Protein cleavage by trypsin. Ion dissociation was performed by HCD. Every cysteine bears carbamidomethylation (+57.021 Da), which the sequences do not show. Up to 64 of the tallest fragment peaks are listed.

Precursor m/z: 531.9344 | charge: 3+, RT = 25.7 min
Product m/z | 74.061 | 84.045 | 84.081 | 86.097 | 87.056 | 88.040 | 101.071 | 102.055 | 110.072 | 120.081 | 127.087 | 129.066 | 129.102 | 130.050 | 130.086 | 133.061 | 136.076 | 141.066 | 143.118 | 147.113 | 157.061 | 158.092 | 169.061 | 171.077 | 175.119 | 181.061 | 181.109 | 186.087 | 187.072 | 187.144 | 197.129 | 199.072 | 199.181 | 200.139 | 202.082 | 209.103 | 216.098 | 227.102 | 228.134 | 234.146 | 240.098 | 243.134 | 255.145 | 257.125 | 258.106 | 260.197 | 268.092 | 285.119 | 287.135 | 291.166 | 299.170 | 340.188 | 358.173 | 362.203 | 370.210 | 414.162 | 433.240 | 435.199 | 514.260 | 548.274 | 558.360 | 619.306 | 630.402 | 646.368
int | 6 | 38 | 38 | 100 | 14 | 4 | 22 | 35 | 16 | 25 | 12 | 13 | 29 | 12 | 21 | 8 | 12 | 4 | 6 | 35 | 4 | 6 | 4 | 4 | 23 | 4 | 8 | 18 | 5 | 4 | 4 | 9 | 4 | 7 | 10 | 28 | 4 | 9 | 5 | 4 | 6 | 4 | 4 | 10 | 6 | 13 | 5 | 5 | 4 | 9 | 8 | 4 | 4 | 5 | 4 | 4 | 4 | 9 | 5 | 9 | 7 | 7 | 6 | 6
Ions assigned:
- 86.097: imm L/I
- 84.081: imm K-NH3
- 84.045: imm E-H2O
- 102.055: imm E
- 147.113: y1
- 129.102: y1-H2O
- 209.103: b2
- 101.071: imm Q
- 130.086: y1-NH3
- 110.072: imm H
- 291.166: y3
- 435.199: b4
- 299.170: int(QGL)
- 181.109: a2
- 619.306: y7
- 258.106: int(ADA)
- 74.061: y1²⁺
- 362.203: y4
- 370.210: int(QGLA)
- 216.098: int(AGS)
- 433.240: y5
- 234.146: y2
- 340.188: int(PEI)
- 88.040: imm D
- 287.135: int(AAGS)
Leading candidate: HAPEIEQGLADAAGSK
Confidence: very high, 99%
PTMs: none | Theoretical neutral mass: 1592.7794 Da | Mass error: +1.2 ppm | Matched intensity: 59%